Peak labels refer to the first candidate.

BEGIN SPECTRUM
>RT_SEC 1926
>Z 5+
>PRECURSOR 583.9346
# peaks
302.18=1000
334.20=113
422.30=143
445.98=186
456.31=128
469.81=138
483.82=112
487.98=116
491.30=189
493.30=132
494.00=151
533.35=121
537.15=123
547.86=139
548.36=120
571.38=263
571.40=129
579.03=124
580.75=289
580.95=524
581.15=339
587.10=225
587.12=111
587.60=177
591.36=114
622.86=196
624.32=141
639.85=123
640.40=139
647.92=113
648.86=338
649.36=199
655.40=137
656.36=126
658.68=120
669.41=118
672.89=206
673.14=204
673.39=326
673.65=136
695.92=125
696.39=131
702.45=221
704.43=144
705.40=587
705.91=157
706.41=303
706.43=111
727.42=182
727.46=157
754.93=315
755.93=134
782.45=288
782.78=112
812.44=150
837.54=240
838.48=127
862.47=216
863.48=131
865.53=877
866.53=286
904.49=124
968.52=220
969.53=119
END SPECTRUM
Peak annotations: 624.32 -> y6, 648.86 -> y12^2, 705.40 -> y13^2 +L, 754.93 -> y14^2 +V, 812.44 -> y15^2 +D, 571.38 -> b6, 483.82 -> b10^2, 704.43 -> b14^2, 547.86 -> b11^2 or y10^2
Candidates:
- KVGSAKPGLQKVVDVLDSIKTKGKSADF [90%]
PTMs: none; Theoretical neutral mass: 2914.6492 Da; Explained intensity: 16%; Cleavages seen: 7 of 27; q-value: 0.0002; Residues whose order the peaks leave open: K1-K6, P7-Q10, K11-V13, D17-K22, G23-F28

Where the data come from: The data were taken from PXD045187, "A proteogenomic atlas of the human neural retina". The sample was sourced from Homo sapiens. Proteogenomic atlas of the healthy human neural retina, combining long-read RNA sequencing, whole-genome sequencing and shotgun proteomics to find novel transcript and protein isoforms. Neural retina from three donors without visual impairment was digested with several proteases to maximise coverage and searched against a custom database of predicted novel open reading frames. Conditions of this sample: material: neural retina; clinical group: healthy (no visual impairment). Enzymatic digestion was performed using chymotrypsin. MS used: timsTOF Pro 2. Fragment tolerance: 0.5 m/z.